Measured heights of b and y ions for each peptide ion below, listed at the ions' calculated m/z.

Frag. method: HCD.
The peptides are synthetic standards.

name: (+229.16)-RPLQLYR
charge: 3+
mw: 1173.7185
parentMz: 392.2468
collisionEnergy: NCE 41
masses: [175.12, 193.64, 298.71, 338.18, 362.74, 386.27, 419.28, 451.27, 483.32, 579.32, 596.41, 692.41, 724.47, 789.46]
heights: [1000, 80, 90, 280, 350, 50, 40, 270, 20, 190, 80, 140, 70, 280]
label: ["y1", "b1^2+", "b3^2+", "y2", "b4^2+", "b1", "b5^2+", "y3", "b2", "y4", "b3", "y5", "b4", "y6"]

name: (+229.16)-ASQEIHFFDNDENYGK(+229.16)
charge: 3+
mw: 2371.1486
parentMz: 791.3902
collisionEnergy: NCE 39
masses: [301.21, 376.28, 388.24, 433.30, 448.25, 516.30, 521.78, 595.31, 596.36, 645.34, 652.83, 709.85, 710.40, 758.42, 767.36, 807.87, 831.88, 839.45, 888.90, 895.48, 954.47, 1042.55, 1068.52, 1183.54, 1330.61, 1477.68]
heights: [60, 200, 50, 420, 630, 160, 140, 30, 200, 1000, 80, 20, 140, 800, 40, 10, 20, 100, 10, 100, 50, 20, 50, 40, 40, 20]
label: ["b1", "y1", "b2", "y2", "b6^2+", "b3", "b7^2+", "b8^2+", "y3", "b4", "b9^2+", "b10^2+", "y4", "b5", "b11^2+", "y11^2+", "b12^2+", "y5", "b13^2+", "b6", "y6", "b7", "y7", "y8", "y9", "y10"]

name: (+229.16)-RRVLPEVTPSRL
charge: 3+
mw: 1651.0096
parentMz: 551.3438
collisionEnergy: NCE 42
masses: [132.10, 236.65, 271.69, 288.20, 321.22, 377.77, 386.27, 449.75, 472.29, 490.81, 540.35, 573.34, 590.87, 633.88, 672.40, 682.91, 801.45, 898.50, 1011.58, 1110.65]
heights: [140, 70, 320, 70, 230, 150, 110, 90, 520, 1000, 330, 560, 350, 110, 510, 510, 180, 590, 80, 50]
label: ["y1", "y4^2+", "b2^2+", "y2", "b3^2+", "b4^2+", "b1", "y8^2+", "y4", "b6^2+", "b7^2+", "y5", "b8^2+", "y11^2+", "y6", "b10^2+", "y7", "y8", "y9", "y10"]

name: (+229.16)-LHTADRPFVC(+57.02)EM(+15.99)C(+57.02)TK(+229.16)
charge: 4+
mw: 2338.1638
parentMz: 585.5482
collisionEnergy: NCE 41
masses: [240.66, 291.18, 319.18, 326.70, 343.25, 376.28, 384.22, 389.89, 422.91, 462.27, 476.25, 477.32, 480.31, 510.79, 581.36, 584.33, 633.86, 637.35, 652.40, 713.88, 767.42, 778.40, 923.53]
heights: [110, 70, 10, 10, 330, 1000, 70, 70, 60, 150, 20, 840, 190, 40, 40, 470, 450, 560, 30, 260, 180, 370, 20]
label: ["b2^2+", "b3^2+", "y3^2+", "b4^2+", "b1", "y1", "b5^2+", "b8^3+", "b9^3+", "b6^2+", "b10^3+", "y2", "b2", "b7^2+", "b3", "b8^2+", "b9^2+", "y3", "b4", "b10^2+", "b5", "b11^2+", "b6"]

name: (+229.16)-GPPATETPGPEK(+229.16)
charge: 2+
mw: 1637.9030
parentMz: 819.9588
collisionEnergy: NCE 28
masses: [287.19, 376.28, 384.24, 552.33, 602.37, 653.38, 659.39, 676.87, 756.45, 782.42, 857.49, 883.47, 986.54, 1037.55, 1087.58, 1158.62, 1255.67, 1263.64, 1352.73]
heights: [340, 320, 110, 150, 100, 100, 80, 1000, 830, 340, 280, 470, 50, 50, 90, 20, 60, 110, 90]
label: ["b1", "y1", "b2", "b4", "y3", "b5", "y4", "y11^2+", "y5", "b6", "y6", "b7", "y7", "b9", "y8", "y9", "y10", "b11", "y11"]

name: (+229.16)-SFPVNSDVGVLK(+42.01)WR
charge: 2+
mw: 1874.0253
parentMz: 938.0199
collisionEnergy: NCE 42
masses: [175.12, 317.20, 361.20, 464.27, 531.30, 561.32, 644.39, 660.39, 743.46, 774.43, 800.48, 861.47, 899.55, 976.49, 1014.57, 1075.56, 1101.61, 1132.58, 1215.65, 1231.65, 1314.72, 1411.77, 1558.84]
heights: [330, 1000, 110, 430, 70, 40, 70, 90, 20, 40, 80, 10, 310, 110, 30, 20, 30, 50, 50, 20, 30, 90, 10]
label: ["y1", "b1", "y2", "b2", "y3", "b3", "y4", "b4", "y5", "b5", "y6", "b6", "y7", "b7", "y8", "b8", "y9", "b9", "y10", "b10", "y11", "y12", "y13"]

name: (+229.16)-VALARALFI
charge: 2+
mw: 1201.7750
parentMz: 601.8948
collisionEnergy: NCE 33
masses: [132.10, 279.17, 329.24, 370.75, 400.28, 406.27, 462.81, 513.36, 536.35, 584.40, 619.39, 690.43, 803.51, 874.55, 924.62, 1071.69]
heights: [60, 520, 690, 440, 240, 190, 370, 210, 1000, 160, 40, 170, 170, 770, 80, 40]
label: ["y1", "y2", "b1", "b5^2+", "b2", "b6^2+", "b7^2+", "b3", "b8^2+", "b4", "y5", "y6", "y7", "y8", "b7", "b8"]

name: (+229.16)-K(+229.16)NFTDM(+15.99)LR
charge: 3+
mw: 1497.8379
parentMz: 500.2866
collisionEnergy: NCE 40
masses: [175.12, 288.20, 294.22, 351.24, 424.77, 435.24, 475.30, 532.81, 587.43, 606.33, 662.87, 1064.61]
heights: [340, 80, 50, 100, 90, 30, 70, 1000, 10, 40, 10, 20]
label: ["y1", "y2", "b1^2+", "b2^2+", "b3^2+", "y3", "b4^2+", "b5^2+", "b1", "b6^2+", "b7^2+", "b5"]

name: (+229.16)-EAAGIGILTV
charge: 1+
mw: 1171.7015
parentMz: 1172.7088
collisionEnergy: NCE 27
masses: [359.21, 430.25, 501.29, 558.31, 615.41, 671.39, 672.43, 728.41, 743.47, 814.50, 841.50, 954.58, 1055.63]
heights: [130, 170, 340, 260, 20, 760, 20, 490, 20, 30, 1000, 880, 450]
label: ["b1", "b2", "b3", "b4", "y6", "b5", "y7", "b6", "y8", "y9", "b7", "b8", "b9"]